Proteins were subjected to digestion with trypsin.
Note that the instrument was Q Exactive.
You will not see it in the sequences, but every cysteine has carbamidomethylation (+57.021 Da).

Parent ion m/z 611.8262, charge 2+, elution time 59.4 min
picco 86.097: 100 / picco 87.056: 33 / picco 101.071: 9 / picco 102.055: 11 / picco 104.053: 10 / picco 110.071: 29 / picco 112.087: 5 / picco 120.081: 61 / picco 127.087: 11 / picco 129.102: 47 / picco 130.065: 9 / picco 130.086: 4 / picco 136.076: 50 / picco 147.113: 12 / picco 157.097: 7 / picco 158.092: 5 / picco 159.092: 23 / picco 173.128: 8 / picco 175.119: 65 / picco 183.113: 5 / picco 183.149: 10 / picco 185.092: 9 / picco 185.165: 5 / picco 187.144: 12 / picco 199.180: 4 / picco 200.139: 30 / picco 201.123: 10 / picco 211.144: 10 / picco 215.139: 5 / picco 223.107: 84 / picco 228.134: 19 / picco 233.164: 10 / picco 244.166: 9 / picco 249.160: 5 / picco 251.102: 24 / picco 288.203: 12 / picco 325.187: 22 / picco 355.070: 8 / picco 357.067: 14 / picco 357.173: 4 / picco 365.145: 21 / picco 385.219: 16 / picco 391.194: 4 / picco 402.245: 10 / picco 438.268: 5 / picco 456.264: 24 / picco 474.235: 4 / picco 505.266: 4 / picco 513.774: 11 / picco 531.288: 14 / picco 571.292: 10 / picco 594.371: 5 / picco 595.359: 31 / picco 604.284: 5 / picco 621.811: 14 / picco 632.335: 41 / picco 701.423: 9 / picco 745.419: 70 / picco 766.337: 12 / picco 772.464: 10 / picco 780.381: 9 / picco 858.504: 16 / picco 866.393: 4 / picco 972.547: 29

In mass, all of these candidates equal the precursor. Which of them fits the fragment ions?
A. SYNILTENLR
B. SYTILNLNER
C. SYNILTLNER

A. Ion types: b and y; matched: 10 for A, 4 for B and 8 for C.

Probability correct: 0.99
What each peak is: 175.119 y1 +R; 288.203 y2 +L; 402.245 y3 +N; 531.288 y4 +E; 632.335 y5 +T; 745.419 y6 +L; 858.504 y7 +I; 972.547 y8 +N; 251.102 b2 +SY; 365.145 b3 +N; 158.092 y1-NH3; 385.219 y3-NH3; 223.107 a2; 187.144 int(LT-CO); 200.139 int(NI-CO); 215.139 int(LT); 228.134 int(NI); 391.194 int(YNI); 86.097 imm L/I; 87.056 imm N; 102.055 imm E; 112.087 imm R-NH3; 136.076 imm Y